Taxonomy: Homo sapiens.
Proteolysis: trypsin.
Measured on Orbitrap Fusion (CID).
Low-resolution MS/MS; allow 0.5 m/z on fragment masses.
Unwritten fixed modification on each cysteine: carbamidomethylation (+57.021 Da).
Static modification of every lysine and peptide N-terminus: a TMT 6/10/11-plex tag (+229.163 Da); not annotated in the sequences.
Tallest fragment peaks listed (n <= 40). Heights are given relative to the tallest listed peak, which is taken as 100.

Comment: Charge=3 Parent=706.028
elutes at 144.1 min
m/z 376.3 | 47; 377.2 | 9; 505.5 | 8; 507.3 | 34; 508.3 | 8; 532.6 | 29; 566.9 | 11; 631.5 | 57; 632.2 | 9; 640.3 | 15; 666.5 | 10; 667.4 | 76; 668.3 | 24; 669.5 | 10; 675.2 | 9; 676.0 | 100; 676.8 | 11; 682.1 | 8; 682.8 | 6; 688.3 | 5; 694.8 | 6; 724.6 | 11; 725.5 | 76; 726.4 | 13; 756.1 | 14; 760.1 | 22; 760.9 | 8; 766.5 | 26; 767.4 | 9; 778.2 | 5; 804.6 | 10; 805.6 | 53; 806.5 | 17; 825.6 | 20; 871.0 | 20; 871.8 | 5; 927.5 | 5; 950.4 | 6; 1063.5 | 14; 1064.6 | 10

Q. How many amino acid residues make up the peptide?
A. Number of residues: 14.

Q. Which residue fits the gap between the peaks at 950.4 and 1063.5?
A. Delta = 113.1; match: leucine or isoleucine (L/I) (residue mass 113.1).

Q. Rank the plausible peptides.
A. SELEDFLSEAVCMK
Confidence: 99%

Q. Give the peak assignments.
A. 376.3: y1; 377.2: y1 isotope; 507.3: y2; 508.3: y2 isotope; 532.6: b7 2+; 566.9: b8-H2O 2+; 631.5: b9-H2O 2+; 640.3: b9 2+; 667.4: y3; 668.3: y3 isotope; 676.0: b10 2+; 688.3: b4; 725.5: b11 2+; 766.5: y4; 767.4: y4 isotope; 805.6: b12 2+; 871.0: b13 2+; 950.4: b6; 1063.5: b7; 1064.6: b7 isotope